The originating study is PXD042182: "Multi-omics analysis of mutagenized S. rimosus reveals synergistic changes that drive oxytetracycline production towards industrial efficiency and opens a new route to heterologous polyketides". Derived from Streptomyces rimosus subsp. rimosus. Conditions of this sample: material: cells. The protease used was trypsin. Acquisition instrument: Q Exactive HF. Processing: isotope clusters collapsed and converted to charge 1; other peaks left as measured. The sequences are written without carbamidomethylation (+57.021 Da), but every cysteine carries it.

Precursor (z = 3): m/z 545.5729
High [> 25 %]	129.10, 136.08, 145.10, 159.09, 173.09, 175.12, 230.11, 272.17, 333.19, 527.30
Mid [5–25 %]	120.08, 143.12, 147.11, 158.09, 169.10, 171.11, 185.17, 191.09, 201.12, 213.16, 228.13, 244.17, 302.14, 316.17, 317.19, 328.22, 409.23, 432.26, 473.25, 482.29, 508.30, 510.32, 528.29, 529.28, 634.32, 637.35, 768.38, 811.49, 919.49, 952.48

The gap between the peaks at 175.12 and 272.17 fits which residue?
The residue matching the gap of 97.05 is proline (P), residue mass 97.05.

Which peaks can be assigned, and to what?
175.12 [y1 +R], 272.17 [y2 +P], 409.23 [y3 +H], 508.30 [y4 +V], 637.35 [y5 +E], 768.38 [y6 +M], 173.09 [b2 +TA], 302.14 [b3 +E], 158.09 [y1-NH3], 145.10 [a2], 136.08 [imm Y]

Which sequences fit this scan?
TAEYCNQMEVHPR (prob. 0.99)

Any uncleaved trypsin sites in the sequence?
Zero missed sites.

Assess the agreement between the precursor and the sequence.
We calculate m/z 545.5732, so the error is -0.5 ppm.

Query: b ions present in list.
b2 and b3.